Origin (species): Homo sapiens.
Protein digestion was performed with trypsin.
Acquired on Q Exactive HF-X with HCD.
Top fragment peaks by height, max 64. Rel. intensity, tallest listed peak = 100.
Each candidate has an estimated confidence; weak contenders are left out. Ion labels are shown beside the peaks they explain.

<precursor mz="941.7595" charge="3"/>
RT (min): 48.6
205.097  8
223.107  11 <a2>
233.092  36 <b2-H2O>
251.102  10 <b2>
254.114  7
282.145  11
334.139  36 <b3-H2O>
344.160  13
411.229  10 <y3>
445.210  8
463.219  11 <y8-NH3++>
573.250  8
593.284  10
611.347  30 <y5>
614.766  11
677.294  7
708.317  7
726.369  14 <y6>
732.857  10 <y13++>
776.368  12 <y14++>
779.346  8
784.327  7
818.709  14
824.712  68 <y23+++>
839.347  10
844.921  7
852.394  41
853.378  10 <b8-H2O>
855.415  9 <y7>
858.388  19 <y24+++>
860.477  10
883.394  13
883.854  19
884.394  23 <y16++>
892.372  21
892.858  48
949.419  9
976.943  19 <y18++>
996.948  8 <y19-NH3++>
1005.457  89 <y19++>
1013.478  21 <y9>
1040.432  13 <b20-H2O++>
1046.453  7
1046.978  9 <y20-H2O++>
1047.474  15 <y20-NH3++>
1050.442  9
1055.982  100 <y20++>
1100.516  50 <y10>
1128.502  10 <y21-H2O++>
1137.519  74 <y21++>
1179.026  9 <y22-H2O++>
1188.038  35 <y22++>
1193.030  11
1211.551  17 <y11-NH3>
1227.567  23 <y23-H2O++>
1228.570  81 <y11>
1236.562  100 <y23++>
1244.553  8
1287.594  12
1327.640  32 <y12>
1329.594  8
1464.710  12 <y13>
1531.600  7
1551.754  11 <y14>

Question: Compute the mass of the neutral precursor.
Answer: Applying (m/z − 1.00728) × 3 yields 2822.257 Da.

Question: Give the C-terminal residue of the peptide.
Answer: R (arginine).

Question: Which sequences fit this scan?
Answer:
- YSTPTYTGGQSESHVQSASEDTVTER[Label:13C(6)]	99%